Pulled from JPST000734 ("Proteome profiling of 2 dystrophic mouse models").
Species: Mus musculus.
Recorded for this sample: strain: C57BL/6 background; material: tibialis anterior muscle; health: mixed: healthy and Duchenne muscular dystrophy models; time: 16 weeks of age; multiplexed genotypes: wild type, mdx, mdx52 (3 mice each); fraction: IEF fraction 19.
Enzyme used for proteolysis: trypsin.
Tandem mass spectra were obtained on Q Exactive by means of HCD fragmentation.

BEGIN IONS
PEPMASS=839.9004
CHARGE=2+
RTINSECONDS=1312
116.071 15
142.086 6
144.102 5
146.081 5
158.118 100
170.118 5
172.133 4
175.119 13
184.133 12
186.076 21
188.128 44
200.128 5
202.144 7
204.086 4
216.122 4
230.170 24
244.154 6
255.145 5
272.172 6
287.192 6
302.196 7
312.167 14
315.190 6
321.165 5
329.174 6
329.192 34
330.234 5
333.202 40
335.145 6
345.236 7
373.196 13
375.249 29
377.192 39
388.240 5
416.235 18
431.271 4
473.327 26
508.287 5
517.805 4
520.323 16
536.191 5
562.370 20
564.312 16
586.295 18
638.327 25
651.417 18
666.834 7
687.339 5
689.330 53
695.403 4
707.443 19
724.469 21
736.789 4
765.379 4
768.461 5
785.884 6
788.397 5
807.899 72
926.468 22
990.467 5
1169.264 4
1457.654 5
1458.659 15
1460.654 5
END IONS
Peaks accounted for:
mz,ion
175.12,y1 +R
272.17,y2 +P
329.19,y3 +G
586.30,y6 +GAE
687.34,y7 +T
990.47,y10 +VGM(ox)
287.19,b1 +(tmt)-G
416.24,b2 +E
689.33,b5 +TGD
788.40,b6 +V
255.15,y2-NH3
312.17,y3-NH3
926.47,y10-CH4SO
388.24,a2
807.90,precursor-CH4SO++
230.17,whole tag
Interpretation: (tmt)-GETGDVGM(ox)TGAEGPR
Confidence: confident
Other contenders: -
Formula: C64[13C]4H112N19[15N]O27S
Order taken from the database: T3-D5, G7-M8, G10-E12